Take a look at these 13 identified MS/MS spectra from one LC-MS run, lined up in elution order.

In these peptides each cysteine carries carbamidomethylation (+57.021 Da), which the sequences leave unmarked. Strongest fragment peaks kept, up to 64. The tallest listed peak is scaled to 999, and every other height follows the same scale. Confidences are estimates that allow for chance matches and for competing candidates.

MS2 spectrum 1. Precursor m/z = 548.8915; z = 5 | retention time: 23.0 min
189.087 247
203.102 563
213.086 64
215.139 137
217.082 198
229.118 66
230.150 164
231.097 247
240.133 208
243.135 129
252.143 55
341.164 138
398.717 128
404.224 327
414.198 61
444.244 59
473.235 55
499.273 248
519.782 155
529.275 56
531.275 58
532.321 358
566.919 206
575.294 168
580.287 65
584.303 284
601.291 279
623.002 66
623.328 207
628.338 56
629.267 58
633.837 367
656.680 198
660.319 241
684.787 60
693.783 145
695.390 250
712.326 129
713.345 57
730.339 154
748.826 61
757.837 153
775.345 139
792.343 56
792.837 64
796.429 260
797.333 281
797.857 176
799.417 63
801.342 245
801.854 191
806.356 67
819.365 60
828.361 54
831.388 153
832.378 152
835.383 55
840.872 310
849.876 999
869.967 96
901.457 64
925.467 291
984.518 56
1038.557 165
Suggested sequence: SEKSVEITKQDTKVELETYKQTR
Match probability: 0.99
Cleavages seen: 16 of 22
Assignments:
  203.102 internal-ET-CO
  633.837 y10++
  532.321 y4
  404.224 y3
  925.467 y7
  584.303 y9++
  796.429 y6
  695.390 y5
  499.273 y12+++
  189.087 a2
  231.097 internal-ET
  660.319 b6
  623.328 b11++
  656.680 y16+++
  217.082 b2
  575.294 y9-H2O++
  1038.557 y8
  230.150 internal-TK
  519.782 y8++
  215.139 internal-IT
  243.135 internal-EI
  398.717 y6++
  869.967 y14++
  229.118 internal-VE
  623.002 y15+++
  213.086 internal-ET-H2O
  799.417 y20+++
  414.198 b4-H2O
  444.244 internal-EKSV
  531.275 b5
  984.518 y16++
  473.235 internal-TKQD

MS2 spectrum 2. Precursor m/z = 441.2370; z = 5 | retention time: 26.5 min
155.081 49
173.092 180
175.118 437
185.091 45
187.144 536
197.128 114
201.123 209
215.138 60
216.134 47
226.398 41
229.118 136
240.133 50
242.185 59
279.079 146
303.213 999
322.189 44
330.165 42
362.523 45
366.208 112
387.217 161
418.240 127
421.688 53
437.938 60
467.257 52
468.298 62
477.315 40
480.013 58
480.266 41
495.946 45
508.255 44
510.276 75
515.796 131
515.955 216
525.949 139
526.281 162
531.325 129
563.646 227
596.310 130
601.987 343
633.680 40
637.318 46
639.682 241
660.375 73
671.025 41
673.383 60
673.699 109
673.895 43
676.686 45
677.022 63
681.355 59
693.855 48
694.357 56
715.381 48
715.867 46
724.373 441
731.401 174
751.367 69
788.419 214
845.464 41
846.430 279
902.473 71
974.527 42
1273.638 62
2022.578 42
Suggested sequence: [Acetyl]-AATLDLKSKEEKDAELDKR
Match probability: 0.99
Cleavages seen: 14 of 18
Assignments:
  303.213 y2
  187.144 internal-TL-CO
  724.373 y12++
  175.118 y1
  601.987 y15+++
  846.430 y7
  639.682 y16+++
  563.646 y14+++
  788.419 y13++
  201.123 internal-LD-CO
  173.092 internal-AT
  731.401 y6
  526.281 y13+++ M+1
  525.949 y13+++
  229.118 internal-LD
  531.325 y4
  418.240 y3
  197.128 internal-TL-H2O
  366.208 y6++
  660.375 y5
  902.473 y15++
  677.022 b18+++ M+1
  215.138 internal-TL
  242.185 internal-LK
  155.081 internal-AT-H2O
  216.134 internal-KS
  715.867 y12-NH3++
  185.091 b2
  676.686 b18+++
  974.527 y8
  330.165 internal-TLD

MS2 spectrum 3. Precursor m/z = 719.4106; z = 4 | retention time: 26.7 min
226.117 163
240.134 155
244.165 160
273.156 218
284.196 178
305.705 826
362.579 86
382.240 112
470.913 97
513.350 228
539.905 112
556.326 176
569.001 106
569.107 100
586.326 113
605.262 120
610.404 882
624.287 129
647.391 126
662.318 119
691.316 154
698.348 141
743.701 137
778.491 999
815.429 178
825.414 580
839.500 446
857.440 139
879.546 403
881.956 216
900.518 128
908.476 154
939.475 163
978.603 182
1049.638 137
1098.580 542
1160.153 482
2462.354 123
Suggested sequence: ALVSGKPAESSAVAATEKKAVTPAPPIKR
Match probability: 0.90
Cleavages seen: 10 of 28
Assignments:
  778.491 y7
  610.404 y5
  305.705 y5++
  1098.580 b12
  1160.153 y23++
  839.500 y16++
  879.546 y8
  513.350 y4
  273.156 internal-SGK
  978.603 y9
  284.196 b3
  1049.638 y10

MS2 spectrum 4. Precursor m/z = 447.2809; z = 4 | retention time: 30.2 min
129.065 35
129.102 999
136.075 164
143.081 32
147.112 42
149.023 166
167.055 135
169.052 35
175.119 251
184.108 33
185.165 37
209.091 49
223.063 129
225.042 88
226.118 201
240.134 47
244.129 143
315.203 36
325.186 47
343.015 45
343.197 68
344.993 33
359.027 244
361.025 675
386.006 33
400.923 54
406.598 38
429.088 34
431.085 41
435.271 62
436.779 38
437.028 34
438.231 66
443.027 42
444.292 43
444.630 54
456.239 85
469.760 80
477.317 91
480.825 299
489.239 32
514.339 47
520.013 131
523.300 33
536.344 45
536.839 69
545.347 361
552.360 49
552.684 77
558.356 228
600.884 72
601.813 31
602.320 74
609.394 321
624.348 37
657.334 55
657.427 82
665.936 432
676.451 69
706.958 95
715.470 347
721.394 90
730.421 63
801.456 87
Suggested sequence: [Acetyl]-ADKVLKEKRKLFIR
Match probability: 0.99
Cleavages seen: 10 of 13
Assignments:
  665.936 y10++
  545.347 y8++
  715.470 y11++
  609.394 y9++
  480.825 y7++
  175.119 y1
  558.356 y13+++
  244.129 internal-DK
  520.013 y12+++
  706.958 y11-NH3++
  477.317 y11+++
  456.239 b4
  657.427 y10-NH3++
  600.884 y9-NH3++
  676.451 y5
  536.839 y8-NH3++
  343.197 internal-DKV
  438.231 b4-H2O
  435.271 y3
  444.630 y10+++ M+1
  536.344 y8-H2O++
  444.292 y10+++
  443.027 p-NH3++++
  406.598 y9+++
Looks chimeric with: LYKEELEQTYHAKLENAR, 5+, precursor 447.83. Ions: y4 489.239, y5 602.320, y6 730.421, y7 801.456

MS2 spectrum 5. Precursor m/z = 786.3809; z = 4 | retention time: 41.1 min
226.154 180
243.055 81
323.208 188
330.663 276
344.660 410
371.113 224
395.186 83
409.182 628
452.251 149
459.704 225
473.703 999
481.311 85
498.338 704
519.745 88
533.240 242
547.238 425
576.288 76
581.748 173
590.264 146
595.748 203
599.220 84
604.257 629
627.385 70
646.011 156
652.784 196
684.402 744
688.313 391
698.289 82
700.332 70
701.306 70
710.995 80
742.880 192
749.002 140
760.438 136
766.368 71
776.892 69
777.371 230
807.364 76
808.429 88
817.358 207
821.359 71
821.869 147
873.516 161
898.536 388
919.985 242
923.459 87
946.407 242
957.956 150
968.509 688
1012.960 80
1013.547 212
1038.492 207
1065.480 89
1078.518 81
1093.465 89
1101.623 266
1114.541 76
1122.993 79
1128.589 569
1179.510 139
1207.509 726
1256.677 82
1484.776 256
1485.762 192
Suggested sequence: SGRSYHEEFNPPKEPMKDDITGEPLIR
Match probability: 0.90
Cleavages seen: 15 of 26
Assignments:
  473.703 b8++
  684.402 y6
  1207.509 b10
  498.338 y4
  968.509 y17++
  604.257 b10++
  409.182 b7++
  1128.589 y10
  547.238 b9++
  344.660 b6++
  688.313 b6
  898.536 y8
  1484.776 y13
  533.240 b5-H2O
  919.985 y16++
  946.407 b8
  1013.547 y9
  817.358 b7
  595.748 b10-NH3++
  652.784 b11++
  742.880 y13++
  323.208 internal-PPK
  226.154 internal-PK
  646.011 y17+++
  452.251 internal-PPKE
  749.002 b19+++
  1179.510 a10
  1093.465 b9
  1065.480 b18++
  481.311 y4-NH3
  1256.677 y11
  1122.993 b19++
  821.359 b14-NH3++
  627.385 y5
  700.332 internal-PMKDDI
  701.306 b12++

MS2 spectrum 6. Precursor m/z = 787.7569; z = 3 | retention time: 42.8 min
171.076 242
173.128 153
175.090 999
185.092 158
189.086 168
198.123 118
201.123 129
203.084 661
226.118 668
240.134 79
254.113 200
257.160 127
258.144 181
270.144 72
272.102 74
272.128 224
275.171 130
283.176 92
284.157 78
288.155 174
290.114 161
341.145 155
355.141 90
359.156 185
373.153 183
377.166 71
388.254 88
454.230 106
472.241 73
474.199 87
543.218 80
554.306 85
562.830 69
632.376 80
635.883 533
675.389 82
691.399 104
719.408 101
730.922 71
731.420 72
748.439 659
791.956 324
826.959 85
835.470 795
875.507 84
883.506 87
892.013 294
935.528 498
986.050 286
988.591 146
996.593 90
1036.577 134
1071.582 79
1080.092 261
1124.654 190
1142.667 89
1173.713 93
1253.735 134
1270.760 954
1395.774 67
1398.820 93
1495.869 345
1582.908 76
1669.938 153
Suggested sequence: AMSTTSISSPQPGKLRSPFLQK
Match probability: 0.99
Cleavages seen: 17 of 21
Assignments:
  175.090 a2
  1270.760 y11
  835.470 y15++
  226.118 internal-PQ
  203.084 b2
  748.439 y13++
  635.883 y11++
  935.528 y17++
  1495.869 y13
  791.956 y14++
  892.013 y16++
  986.050 y18++
  1080.092 y20++
  171.076 internal-ST-H2O
  373.153 b4-H2O
  258.144 y2-NH3
  288.155 internal-SIS
  189.086 internal-ST
  290.114 b3
  185.092 internal-SP
  173.128 internal-SI-CO
  1669.938 y15
  988.591 y8
  1036.577 y19++
  1253.735 y11-NH3
  275.171 y2
  201.123 internal-SI
  257.160 y2-H2O
  198.123 internal-PQ-CO
  691.399 y12-NH3++
  719.408 y6
  1173.713 y10
  1398.820 y12
  283.176 internal-PGK
  388.254 y3
  474.199 b5-H2O
  883.506 y16-NH3++
  826.959 y15-NH3++
  875.507 y7
  632.376 y5
  1071.582 y20-NH3++
  1582.908 y14
  270.144 internal-SIS-H2O
  377.166 internal-STTS

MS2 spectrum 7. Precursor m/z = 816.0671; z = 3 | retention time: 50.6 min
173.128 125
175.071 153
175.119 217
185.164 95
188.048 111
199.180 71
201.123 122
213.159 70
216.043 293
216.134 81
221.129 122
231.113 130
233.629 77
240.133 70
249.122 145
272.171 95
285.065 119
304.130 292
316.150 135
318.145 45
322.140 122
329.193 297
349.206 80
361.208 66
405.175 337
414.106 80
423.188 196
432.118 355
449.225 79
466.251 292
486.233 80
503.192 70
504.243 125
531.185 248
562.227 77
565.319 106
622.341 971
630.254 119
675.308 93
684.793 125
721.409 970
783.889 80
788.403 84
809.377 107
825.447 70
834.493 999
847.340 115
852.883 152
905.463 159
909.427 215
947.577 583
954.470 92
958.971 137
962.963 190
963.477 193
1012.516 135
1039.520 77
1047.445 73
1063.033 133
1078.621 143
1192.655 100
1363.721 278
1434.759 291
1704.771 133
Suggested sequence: SSFTVDCSKAGNNMLLVGVHGPR
Match probability: 0.99
Cleavages seen: 18 of 22
Assignments:
  834.493 y8
  622.341 y6
  721.409 y7
  947.577 y9
  405.175 b4-H2O
  329.193 y3
  466.251 y4
  304.130 b3-H2O
  1434.759 y14
  1363.721 y13
  175.119 y1
  423.188 b4
  905.463 y17++
  175.071 b2
  249.122 internal-FT
  1078.621 y10
  1012.516 y19++
  316.150 internal-TVD
  1063.033 y20++
  231.113 internal-FT-H2O
  504.243 b5-H2O
  684.793 b13++
  173.128 internal-TV-CO
  322.140 b3
  201.123 internal-TV
  221.129 internal-FT-CO
  565.319 y5
  1192.655 y11
  185.164 internal-LV-CO
  272.171 y2
  954.470 y18-NH3++
  216.134 internal-SK
  449.225 y4-NH3
  233.629 y4++
  213.159 internal-LV
  825.447 y16++
  361.208 y7++

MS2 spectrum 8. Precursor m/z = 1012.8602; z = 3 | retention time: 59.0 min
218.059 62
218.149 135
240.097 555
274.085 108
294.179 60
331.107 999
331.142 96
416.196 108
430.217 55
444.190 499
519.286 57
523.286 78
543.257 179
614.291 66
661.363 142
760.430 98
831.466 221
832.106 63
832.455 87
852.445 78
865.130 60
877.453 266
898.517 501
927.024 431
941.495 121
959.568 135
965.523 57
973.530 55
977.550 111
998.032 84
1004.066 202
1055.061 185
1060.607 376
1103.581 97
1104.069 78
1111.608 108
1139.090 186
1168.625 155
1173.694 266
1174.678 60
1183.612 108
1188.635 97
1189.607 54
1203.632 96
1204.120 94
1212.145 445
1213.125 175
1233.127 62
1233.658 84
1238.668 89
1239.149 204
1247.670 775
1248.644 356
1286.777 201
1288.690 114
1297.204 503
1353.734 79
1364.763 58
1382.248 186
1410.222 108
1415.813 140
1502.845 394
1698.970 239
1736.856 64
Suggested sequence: [Acetyl]-ACGLVASNLNLKPGECLRVRGEVAPDAK
Match probability: 0.90
Cleavages seen: 12 of 27
Assignments:
  331.107 b3
  1247.670 y23++
  1297.204 y24++
  444.190 b4
  1212.145 y22++
  877.453 y16++
  1239.149 y23-NH3++
  1382.248 y26++
  1055.061 y19++
  543.257 b5
  1168.625 y21++
  218.149 y2
  941.495 y17++
  1288.690 y24-NH3++
  416.196 a4
  274.085 b2
  1111.608 y20++
  1410.222 b26++
  1203.632 y22-NH3++
  331.142 internal-CGL
  1238.668 y23-H2O++
  998.032 y18++
  1353.734 y25++
  614.291 b6
  1736.856 y16-NH3
  218.059 internal-CG

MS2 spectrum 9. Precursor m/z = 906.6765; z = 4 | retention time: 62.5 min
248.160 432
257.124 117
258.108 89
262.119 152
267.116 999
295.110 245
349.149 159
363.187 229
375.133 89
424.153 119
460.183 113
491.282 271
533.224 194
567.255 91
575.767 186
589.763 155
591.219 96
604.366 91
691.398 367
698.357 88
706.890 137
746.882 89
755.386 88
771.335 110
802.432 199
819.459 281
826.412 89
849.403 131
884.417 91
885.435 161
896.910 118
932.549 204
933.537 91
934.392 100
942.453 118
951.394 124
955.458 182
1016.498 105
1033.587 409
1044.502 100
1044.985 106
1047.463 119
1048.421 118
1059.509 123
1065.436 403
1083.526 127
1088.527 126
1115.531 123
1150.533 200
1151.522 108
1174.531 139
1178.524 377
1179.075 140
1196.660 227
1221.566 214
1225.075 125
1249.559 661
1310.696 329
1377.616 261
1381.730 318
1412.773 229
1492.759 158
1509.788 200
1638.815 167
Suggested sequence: MYEQQRDNLAQQSFNMEQANYTIQSLKDTK selected as M+1
Match probability: 0.90
Cleavages seen: 23 of 29
Assignments:
  267.116 a2
  1249.559 b10
  248.160 y2
  1033.587 y9
  1065.436 b8
  1178.524 b9
  691.398 y6
  1310.696 y11
  1381.730 y12
  819.459 y7
  491.282 y4
  1377.616 b11
  295.110 b2
  363.187 y3
  1196.660 y10
  1221.566 a10
  932.549 y8
  1150.533 a9
  1509.788 y13
  802.432 y7-NH3
  533.224 b8++
  1638.815 y14
  885.435 y15++
  349.149 internal-SFN
  1492.759 y13-NH3
  589.763 b9++
  262.119 internal-FN
  951.394 b7
  1059.509 y18++
  424.153 b3
  942.453 y16++
  1048.421 b8-NH3
  257.124 internal-QQ
  460.183 internal-MEQA
  604.366 y5
  258.108 internal-EQ
  375.133 internal-NME
  746.882 y13-NH3++

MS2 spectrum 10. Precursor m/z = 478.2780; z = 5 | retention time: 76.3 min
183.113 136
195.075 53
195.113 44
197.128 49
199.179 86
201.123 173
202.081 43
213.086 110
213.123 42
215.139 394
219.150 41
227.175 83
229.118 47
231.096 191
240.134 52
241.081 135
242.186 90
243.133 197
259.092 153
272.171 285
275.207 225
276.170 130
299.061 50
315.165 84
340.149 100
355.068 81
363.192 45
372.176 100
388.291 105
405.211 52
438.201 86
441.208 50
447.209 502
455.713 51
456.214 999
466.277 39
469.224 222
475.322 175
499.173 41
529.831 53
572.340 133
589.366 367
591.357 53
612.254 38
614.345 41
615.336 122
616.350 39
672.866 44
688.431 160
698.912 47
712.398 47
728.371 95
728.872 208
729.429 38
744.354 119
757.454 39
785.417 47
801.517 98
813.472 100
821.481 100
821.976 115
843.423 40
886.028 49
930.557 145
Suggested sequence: IEEVFKEVQNLKEIVNSLKK
Match probability: 0.99
Cleavages seen: 11 of 19
Assignments:
  215.139 a2
  589.366 y5
  275.207 y2
  243.133 b2
  475.322 y4
  688.431 y6
  930.557 y8
  572.340 y5-NH3
  821.976 y14++ M+1
  388.291 y3
  821.481 y14++
  372.176 b3
  801.517 y7
  315.165 internal-NSL
  529.831 y9++
  405.211 internal-FKE
  197.128 y5+++
  698.912 y12-NH3++

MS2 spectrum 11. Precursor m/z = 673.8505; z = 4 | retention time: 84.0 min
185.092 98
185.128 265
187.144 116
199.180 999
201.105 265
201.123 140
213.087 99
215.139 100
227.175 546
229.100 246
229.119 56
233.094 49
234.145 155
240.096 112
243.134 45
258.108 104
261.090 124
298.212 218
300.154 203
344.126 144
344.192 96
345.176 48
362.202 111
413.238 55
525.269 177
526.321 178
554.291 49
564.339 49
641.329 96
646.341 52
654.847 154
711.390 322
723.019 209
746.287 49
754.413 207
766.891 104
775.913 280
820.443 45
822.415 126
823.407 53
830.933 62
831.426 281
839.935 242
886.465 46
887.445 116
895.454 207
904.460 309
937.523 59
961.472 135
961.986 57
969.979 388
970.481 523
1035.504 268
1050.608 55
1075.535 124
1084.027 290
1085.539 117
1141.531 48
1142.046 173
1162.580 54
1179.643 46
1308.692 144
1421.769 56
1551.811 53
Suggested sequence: LLALDPMMEQEIEEIRQKYQSK
Match probability: 0.90
Cleavages seen: 17 of 21
Assignments:
  199.180 a2
  227.175 b2
  970.481 y15++ M+1
  969.979 y15++
  711.390 y11++
  904.460 y14++
  1084.027 y17++
  831.426 y13-NH3++
  775.913 y12++
  1035.504 y16++
  201.105 internal-PM-CO
  185.128 internal-LA
  229.100 internal-PM
  839.935 y13++
  298.212 b3
  723.019 y17+++
  754.413 b7
  895.454 y14-H2O++
  300.154 internal-ALD
  526.321 b5
  525.269 y4
  234.145 y2
  654.847 y10++
  1308.692 y10
  344.126 internal-DPM
  201.123 internal-LD-CO
  961.472 y15-NH3++
  261.090 internal-ME
  240.096 internal-EQ-H2O
  362.202 y3
  258.108 internal-EQ
  215.139 internal-EI-CO
  213.087 internal-DP
  185.092 internal-DP-CO
  344.192 y3-H2O
  830.933 y13-H2O++
  937.523 y7
  229.119 internal-LD
  1421.769 y11
  413.238 internal-LALD
  1050.608 y8
  646.341 y10-NH3++
  233.094 internal-ME-CO
  746.287 internal-PMMEQE
  345.176 y3-NH3
  1141.531 y18++
  1179.643 y9
  243.134 internal-EI

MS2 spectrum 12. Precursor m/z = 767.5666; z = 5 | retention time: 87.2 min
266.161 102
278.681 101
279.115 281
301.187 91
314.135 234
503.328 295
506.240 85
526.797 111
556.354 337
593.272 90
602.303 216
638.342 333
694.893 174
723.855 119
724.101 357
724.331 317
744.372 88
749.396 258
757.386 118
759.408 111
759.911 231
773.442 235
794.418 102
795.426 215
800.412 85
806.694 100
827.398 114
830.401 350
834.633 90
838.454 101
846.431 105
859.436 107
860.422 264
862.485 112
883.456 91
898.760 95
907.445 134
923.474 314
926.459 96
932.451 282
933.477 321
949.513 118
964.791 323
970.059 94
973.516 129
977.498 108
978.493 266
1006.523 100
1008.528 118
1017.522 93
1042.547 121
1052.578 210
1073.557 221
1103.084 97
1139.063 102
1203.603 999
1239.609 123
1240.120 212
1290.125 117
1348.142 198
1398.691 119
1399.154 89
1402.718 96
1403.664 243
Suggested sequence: FMVQSMFAPTDTSDMEAVWKEAKPEDLMDSKLR
Match probability: 0.99
Cleavages seen: 16 of 32
Assignments:
  1203.603 y10
  964.791 y25+++
  923.474 y15++
  503.328 y4
  932.451 y24+++
  279.115 b2
  860.422 y22+++
  749.396 y6
  314.135 internal-PTD
  602.303 y10++
  1240.120 y21++ M+1
  1239.609 y21++
  1008.528 y17++
  757.386 y13-H2O++
  1290.125 y22++
  862.485 y7
  977.498 y8
  1402.718 y12
  898.760 y23+++
  593.272 b5
  506.240 b4

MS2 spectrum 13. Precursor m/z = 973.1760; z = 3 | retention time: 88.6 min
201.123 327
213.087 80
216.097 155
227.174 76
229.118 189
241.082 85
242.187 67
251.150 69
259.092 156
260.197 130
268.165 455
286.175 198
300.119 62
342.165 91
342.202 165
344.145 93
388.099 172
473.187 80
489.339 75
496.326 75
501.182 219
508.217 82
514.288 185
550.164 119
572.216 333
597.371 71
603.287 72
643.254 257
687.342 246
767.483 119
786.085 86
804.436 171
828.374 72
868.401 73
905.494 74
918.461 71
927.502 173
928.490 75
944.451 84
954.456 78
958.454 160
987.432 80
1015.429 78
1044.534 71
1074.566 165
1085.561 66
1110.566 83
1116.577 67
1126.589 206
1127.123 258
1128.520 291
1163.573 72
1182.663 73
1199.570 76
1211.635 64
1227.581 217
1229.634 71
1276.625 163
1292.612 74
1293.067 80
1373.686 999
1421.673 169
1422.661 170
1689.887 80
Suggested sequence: ATILDLSCNKLTTLPSDFCGLTHLVK
Match probability: 0.90
Cleavages seen: 11 of 25
Assignments:
  1373.686 y12
  268.165 b3-H2O
  687.342 y12++
  286.175 b3
  514.288 b5
  927.502 y8
  342.202 internal-ILD
  1074.566 y9
  1276.625 y11
  767.483 y7
  496.326 y4
  597.371 y5
  1229.634 b11
  1116.577 b10
  1211.635 b11-H2O
  300.119 internal-PSD

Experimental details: The specimen is from Homo sapiens. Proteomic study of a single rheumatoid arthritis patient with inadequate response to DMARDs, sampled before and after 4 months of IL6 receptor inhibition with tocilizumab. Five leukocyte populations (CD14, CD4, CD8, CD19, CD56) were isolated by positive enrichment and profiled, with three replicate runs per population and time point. The sample: clinical group: rheumatoid arthritis; material: CD14+ monocytes; method: LC-MS/MS Q Exactive. The protease used was trypsin. Which fragmentation method? HCD.